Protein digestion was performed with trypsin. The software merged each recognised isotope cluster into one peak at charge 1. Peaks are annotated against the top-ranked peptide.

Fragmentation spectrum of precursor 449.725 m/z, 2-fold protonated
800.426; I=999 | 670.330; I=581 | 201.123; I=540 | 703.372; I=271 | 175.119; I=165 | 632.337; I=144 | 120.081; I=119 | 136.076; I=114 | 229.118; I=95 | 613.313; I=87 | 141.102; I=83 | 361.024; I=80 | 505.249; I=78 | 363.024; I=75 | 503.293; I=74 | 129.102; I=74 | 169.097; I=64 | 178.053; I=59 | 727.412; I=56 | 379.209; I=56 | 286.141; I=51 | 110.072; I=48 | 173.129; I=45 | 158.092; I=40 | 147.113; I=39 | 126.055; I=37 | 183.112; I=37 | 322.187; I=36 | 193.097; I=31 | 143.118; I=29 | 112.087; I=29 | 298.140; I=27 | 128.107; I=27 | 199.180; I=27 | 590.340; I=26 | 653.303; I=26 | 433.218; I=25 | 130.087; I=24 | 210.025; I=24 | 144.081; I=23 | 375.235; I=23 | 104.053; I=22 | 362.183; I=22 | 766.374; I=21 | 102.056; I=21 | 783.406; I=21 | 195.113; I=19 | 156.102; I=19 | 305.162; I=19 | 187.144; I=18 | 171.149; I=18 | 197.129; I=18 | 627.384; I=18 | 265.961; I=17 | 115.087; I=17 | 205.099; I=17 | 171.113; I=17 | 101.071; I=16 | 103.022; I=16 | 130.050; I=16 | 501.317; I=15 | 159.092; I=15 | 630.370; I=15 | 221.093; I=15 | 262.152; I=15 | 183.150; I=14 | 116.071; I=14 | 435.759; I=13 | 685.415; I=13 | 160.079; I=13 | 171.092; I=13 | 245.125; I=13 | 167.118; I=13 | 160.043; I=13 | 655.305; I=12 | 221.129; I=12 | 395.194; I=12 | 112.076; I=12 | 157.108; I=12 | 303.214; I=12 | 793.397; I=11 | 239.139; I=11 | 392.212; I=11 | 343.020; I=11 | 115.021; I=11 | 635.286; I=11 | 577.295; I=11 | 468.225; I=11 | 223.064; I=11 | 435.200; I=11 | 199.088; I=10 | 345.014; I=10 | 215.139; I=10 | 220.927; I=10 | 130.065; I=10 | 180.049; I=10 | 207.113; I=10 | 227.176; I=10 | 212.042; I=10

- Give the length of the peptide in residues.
  Number of residues: 8.

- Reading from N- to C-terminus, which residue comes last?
  That is arginine (R).

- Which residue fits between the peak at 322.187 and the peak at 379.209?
  The residue matching the gap of 57.022 is glycine (G), residue mass 57.021.

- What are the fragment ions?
  175.119 -> y1 | 322.187 -> y2 | 379.209 -> y3 | 613.313 -> y5 | 670.330 -> y6 | 783.406 -> y7 | 392.212 -> y7^2 | 229.118 -> b2 | 286.141 -> b3 | 157.108 -> y1-18 | 158.092 -> y1-17 | 305.162 -> y2-17 | 362.183 -> y3-17 | 433.218 -> y4-17 | 653.303 -> y6-17 | 201.123 -> a2 | 112.087 -> Imm-R-17 | 120.081 -> Imm-F | 136.076 -> Imm-Y

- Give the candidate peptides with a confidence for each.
  DLGYAGFR
Confidence: near certain, 98%
Also possible: nothing close

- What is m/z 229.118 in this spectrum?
  What appears at m/z 229.118 is b2, namely the first 2 residues (DL), charge 1+.

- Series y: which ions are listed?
  y1, y2, y3, y5, y6 and y7.

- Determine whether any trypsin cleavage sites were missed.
  The peptide contains none.